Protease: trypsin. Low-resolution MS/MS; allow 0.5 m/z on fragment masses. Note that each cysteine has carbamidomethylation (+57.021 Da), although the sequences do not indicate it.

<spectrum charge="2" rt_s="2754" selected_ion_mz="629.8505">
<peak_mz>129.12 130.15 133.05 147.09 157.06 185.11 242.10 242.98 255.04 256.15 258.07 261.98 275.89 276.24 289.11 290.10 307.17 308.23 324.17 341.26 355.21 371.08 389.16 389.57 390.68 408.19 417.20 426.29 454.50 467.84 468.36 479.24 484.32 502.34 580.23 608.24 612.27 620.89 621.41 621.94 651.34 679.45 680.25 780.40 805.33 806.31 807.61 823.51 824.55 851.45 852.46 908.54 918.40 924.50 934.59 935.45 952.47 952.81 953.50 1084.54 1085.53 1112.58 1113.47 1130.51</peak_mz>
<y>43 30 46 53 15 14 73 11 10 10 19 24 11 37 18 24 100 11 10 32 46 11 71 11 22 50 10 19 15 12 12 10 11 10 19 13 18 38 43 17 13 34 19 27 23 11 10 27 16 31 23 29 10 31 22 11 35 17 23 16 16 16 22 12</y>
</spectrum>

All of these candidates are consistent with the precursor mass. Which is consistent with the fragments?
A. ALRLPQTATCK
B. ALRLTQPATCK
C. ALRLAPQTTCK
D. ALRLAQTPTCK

Candidate A, ALRLPQTATCK.

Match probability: 99%
Explained peaks: y2 (307.17), y1 (147.09), y3 (408.19), y1-H2O (129.12), p-H2O²⁺ (620.89), b5²⁺ (276.24), b9 (952.47), b6 (679.45), b3 (341.26), b8 (851.45), b7 (780.40), a8 (823.51), y2-NH3 (290.10), y7 (805.33), b9-H2O (934.59), y5 (580.23), a4 (426.29), b6+i (680.25), y2-H2O (289.11), a10 (1084.54), b10 (1112.58), a2 (157.06), b2 (185.11), y7+i (806.31), b9-H2O+i (935.45), y8 (918.40), b3-NH3 (324.17), y4 (479.24)